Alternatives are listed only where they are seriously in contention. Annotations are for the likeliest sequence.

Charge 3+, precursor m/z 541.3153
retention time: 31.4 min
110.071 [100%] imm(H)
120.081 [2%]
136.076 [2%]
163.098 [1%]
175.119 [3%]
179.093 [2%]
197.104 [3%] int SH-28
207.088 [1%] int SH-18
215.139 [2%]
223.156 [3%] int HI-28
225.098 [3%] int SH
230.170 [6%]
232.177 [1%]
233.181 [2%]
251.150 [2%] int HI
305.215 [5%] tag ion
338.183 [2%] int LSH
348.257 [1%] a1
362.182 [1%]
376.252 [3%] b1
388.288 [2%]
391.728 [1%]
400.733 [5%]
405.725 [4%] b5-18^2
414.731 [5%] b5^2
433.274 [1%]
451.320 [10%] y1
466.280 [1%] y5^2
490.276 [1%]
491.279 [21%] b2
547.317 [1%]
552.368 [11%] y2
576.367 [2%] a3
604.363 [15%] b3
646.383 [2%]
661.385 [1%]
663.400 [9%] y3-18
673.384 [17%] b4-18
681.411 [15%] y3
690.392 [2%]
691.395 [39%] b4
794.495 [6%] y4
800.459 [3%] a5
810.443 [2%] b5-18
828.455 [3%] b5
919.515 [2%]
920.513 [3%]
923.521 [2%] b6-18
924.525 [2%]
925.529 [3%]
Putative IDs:
- (tmtpro)-ADLSHIETK(tmtpro), probability 99%
PTMs: a TMTpro tag on the N-terminus and a TMTpro tag on K9; Mass error: -5.6 ppm; Cleavages seen: 8 of 8; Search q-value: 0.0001; Species: Homo sapiens; Order not shown by the fragments: none

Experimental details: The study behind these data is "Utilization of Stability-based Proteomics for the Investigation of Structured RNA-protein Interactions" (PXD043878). The sample is from Homo sapiens. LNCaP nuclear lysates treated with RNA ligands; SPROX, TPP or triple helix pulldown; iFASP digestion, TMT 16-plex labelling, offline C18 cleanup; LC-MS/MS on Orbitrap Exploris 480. Sample conditions: strain: LNCaP; material: nuclear lysate. Digested with trypsin. Acquired on Orbitrap Exploris 480 with HCD.